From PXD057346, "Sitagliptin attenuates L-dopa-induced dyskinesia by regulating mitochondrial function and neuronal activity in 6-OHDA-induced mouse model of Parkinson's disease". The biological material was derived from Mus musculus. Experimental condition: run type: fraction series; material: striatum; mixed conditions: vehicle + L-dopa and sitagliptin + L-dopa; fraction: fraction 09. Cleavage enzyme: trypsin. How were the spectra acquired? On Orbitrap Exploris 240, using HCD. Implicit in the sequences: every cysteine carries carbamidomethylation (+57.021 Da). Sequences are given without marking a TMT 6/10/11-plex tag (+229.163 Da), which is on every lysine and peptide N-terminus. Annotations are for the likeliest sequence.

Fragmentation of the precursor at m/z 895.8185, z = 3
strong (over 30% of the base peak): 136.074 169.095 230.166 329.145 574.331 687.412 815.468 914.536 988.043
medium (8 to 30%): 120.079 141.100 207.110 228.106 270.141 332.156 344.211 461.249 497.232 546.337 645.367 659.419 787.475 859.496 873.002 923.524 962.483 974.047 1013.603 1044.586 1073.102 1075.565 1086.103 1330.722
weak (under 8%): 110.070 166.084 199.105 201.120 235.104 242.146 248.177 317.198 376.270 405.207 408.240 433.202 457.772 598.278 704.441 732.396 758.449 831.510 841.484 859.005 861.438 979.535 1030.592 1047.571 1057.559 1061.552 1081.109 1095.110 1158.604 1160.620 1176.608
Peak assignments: 166.084 y1, 329.145 y2, 497.232 y4, 598.278 y5, 317.198 b1, 461.249 b3, 574.331 b4, 687.412 b5, 815.468 b6, 914.536 b7, 1013.603 b8, 1330.722 b11, 873.002 b13^2, 923.524 b14^2, 988.043 b15^2, 1044.586 b16^2, 1095.110 b17^2, 1176.608 y20-NH3^2, 979.535 b15-NH3^2, 1086.103 b17-H2O^2, 546.337 a4, 659.419 a5, 787.475 a6, 141.100 int PA-CO, 169.095 int PA, 199.105 int TP, 201.120 int SL, 207.110 int AY-CO, 235.104 int AY, 242.146 int IQ, 270.141 int TPA, 332.156 int PAY, 433.202 int TPAY, 645.367 int GKTE, 120.079 imm F, 136.074 imm Y, 230.166 whole tag
Candidate: SGSLIQVVTTDGKTELTPAYF (confidence 0.99)
PTMs: only the fixed ones
Precursor mass error: -12.7 ppm
Explained intensity: 82%
Bonds covered: 15 of 20
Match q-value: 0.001
Source protein: Dihydropteridine reductase (Qdpr, Q8BVI4)
Position in protein: 221-241
Observed mass: 2684.434 Da